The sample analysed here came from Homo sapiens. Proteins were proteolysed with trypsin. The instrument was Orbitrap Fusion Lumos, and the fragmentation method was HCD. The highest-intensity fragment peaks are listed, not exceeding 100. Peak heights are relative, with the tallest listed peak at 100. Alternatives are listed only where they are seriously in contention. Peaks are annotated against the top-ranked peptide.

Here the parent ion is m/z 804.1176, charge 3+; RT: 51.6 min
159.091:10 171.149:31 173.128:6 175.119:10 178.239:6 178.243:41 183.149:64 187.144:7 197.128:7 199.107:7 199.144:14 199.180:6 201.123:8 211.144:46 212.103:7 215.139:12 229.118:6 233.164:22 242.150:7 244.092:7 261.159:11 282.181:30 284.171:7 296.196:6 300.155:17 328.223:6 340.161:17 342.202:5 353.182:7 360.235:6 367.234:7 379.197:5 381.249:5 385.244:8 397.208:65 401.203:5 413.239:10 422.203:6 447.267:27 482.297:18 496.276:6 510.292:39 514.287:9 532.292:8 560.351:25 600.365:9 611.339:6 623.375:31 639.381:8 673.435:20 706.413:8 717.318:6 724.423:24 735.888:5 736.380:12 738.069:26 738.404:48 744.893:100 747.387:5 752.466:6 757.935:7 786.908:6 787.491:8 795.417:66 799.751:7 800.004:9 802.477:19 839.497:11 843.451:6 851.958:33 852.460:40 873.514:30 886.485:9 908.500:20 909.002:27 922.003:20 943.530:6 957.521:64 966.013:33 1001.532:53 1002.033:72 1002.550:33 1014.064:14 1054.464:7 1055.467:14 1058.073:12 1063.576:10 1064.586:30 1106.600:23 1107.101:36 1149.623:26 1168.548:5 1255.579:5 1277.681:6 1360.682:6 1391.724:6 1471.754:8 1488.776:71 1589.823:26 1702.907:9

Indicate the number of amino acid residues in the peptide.
The peptide is 22 residues long.

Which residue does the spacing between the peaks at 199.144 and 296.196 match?
With a residue mass of 97.053, proline (P) matches the gap of 97.052.

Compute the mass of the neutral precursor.
Subtract 1.00728 from the m/z and multiply the result by 3: 2409.331 Da.

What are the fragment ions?
- 744.893: y13^2
- 1002.033: y18^2 13C
- 1488.776: y13
- 795.417: y14^2
- 397.208: internal PLAD
- 1001.532: y18^2
- 738.404: y20^3 13C
- 852.460: y15^2 13C
- 510.292: internal PLADI
- 1107.101: y20^2 13C
- 1002.550: y9
- 966.013: y17^2
- 851.958: y15^2
- 623.375: internal PLADII
- 171.149: a2
- 282.181: internal PLA
- 873.514: y8
- 909.002: y16^2 13C
- 447.267: y4
- 1589.823: y14
- 1149.623: y10
- 738.069: y20^3
- 560.351: y5
- 1106.600: y20^2
- 908.500: y16^2
- 673.435: y6
- 802.477: y7
- 340.161: internal PNQ
- 300.155: internal LAD
- 199.144: b2
- 1058.073: y19^2
- 736.380: y13-NH3^2
- 413.239: internal LADI
- 1702.907: y15
- 1471.754: y13-NH3
- 296.196: b3
- 1391.724: y12
- 360.235: y3
- 1277.681: y11
- 786.908: y14-NH3^2
- 328.223: internal IIT
- 843.451: y15-NH3^2
- 735.888: y13-H2O^2
- 342.202: internal DII
- 381.249: internal VPLA

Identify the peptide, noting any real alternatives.
VVPLADIITPNQFEAELLSGRK
Match probability: 99%
Other contenders: none